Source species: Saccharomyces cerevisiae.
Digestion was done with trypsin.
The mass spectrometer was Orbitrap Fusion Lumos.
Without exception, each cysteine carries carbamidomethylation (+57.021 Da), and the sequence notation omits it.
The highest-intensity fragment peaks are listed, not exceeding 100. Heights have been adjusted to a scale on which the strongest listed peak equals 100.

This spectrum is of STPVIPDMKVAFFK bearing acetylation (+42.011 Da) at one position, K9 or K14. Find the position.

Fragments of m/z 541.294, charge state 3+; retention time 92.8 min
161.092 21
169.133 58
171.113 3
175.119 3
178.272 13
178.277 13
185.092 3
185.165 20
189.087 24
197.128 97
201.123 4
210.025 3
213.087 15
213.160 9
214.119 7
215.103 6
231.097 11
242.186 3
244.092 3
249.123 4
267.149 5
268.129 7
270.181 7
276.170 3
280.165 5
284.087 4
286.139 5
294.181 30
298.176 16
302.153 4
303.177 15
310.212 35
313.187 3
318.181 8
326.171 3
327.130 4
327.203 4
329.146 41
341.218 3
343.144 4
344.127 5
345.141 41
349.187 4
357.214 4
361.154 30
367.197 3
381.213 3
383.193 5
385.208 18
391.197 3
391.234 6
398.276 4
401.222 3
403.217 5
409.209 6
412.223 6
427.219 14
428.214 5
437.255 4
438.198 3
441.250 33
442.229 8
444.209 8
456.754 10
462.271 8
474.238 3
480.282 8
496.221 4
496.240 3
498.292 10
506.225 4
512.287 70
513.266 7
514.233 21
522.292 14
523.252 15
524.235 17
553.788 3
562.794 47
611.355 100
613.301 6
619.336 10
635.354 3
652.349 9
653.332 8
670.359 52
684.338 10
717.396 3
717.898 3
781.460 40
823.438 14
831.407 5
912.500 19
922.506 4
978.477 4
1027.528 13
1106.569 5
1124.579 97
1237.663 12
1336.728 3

Compatible with y_3 at 441.250, y_4 at 512.287 and y_5 at 611.355: K9. Not compatible: K14. K9 carries the modification: STPVIPDMK[Acetyl]VAFFK.

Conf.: probable, 90%
Labelled peaks: y_5 (611.36) | internal PV (197.13) | y_9 (1124.58) | y_4 (512.29) | internal PV-CO (169.13) | y_9 2+ (562.79) | y_6 (781.46) | internal PVI (310.21) | y_3 (441.25) | y_2 (294.18) | b_2 (189.09) | internal PDMK[Acetyl] (514.23) | a_2 (161.09) | internal VI-CO (185.17) | y_7 (912.50) | b_4 (385.21) | internal TPV (298.18) | internal PD (213.09) | internal PVIPD (522.29) | y_8 (1027.53) | y_10 (1237.66) | y_10 2+ (619.34) | y_7 2+ (456.75) | internal PDMK[Acetyl]VA (684.34) | b_5 (498.29) | internal VI (213.16) | b_5-H2O (480.28) | internal PVIPDM (653.33) | internal VAF (318.18) | internal K[Acetyl]V (270.18) | b_3-H2O (268.13) | internal PDMK[Acetyl]V (613.30) | y_6 2+ (391.23) | y_9-H2O (1106.57) | b_3 (286.14) | internal PDM (344.13) | internal TPV-H2O (280.17) | a_4 (357.21) | internal MK[Acetyl] (302.15) | internal PD-CO (185.09) | internal MK[Acetyl]V (401.22) | y_12 2+ M+1 (717.90) | y_9-H2O 2+ (553.79) | internal K[Acetyl]V-CO (242.19) | y_12 2+ (717.40) | internal K[Acetyl]VA (341.22) | internal IPD (326.17) | y_2-H2O (276.17) | b_4-H2O (367.20) | y_11 (1336.73) | internal VA (171.11)